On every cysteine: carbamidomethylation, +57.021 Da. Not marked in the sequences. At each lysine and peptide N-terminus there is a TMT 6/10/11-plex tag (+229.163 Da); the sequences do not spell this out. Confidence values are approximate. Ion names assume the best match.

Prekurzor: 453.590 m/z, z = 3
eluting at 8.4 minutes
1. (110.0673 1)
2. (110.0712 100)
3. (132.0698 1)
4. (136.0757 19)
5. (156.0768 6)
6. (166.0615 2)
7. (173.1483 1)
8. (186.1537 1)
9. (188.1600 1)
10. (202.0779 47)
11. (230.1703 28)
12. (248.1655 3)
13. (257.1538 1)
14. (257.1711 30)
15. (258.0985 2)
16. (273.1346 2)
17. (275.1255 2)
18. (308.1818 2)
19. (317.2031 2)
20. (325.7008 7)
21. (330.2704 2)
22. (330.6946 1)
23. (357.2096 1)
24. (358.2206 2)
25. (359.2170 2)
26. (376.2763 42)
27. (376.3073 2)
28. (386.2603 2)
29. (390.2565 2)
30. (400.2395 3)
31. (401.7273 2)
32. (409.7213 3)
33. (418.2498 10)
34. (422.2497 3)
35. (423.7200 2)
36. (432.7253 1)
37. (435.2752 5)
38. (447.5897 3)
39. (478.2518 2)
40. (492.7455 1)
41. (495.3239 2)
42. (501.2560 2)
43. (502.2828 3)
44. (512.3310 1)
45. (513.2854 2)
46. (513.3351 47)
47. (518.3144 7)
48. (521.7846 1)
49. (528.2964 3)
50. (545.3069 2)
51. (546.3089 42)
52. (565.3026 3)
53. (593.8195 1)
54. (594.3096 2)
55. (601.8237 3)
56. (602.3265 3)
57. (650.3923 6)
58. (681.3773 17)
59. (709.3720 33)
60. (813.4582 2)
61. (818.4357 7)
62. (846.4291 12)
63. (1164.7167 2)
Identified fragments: 376.2763 [y1] | 513.3351 [y2] | 257.1711 [y2++] | 650.3923 [y3] | 325.7008 [y3++] | 813.4582 [y4] | 521.7846 [y6++] | 317.2031 [b1] | 418.2498 [b2] | 546.3089 [b3] | 709.3720 [b4] | 846.4291 [b5] | 423.7200 [b5++] | 495.3239 [y2-H2O] | 400.2395 [b2-H2O] | 528.2964 [b3-H2O] | 390.2565 [a2] | 518.3144 [a3] | 681.3773 [a4] | 818.4357 [a5] | 447.5897 [parent-H2O+++] | 275.1255 [internal-HH] | 110.0712 [imm. H] | 136.0757 [imm. Y] | 230.1703 [intact tag]
Leading candidate: STQYHHK
Posterior probability: 0.99
Competing matches: n/a
Molecular formula: C55[13C]8H97N15[15N]2O16
Monoisotopic mass: 1357.7508 Da
Matched intensity: 77%
Backbone bonds with an ion: 6 of 6
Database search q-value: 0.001
Measured neutral mass: 1357.748 Da
Order not shown by the fragments: none

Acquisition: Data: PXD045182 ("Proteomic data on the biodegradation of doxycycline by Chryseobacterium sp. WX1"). The sample was prepared from Chryseobacterium sp. P567. Conditions of this sample: strain: WX1; material: cells; time: 24 h; medium: doxycycline degradation medium. The proteins were cleaved with trypsin. Which instrument and fragmentation? Orbitrap Exploris 480 and HCD.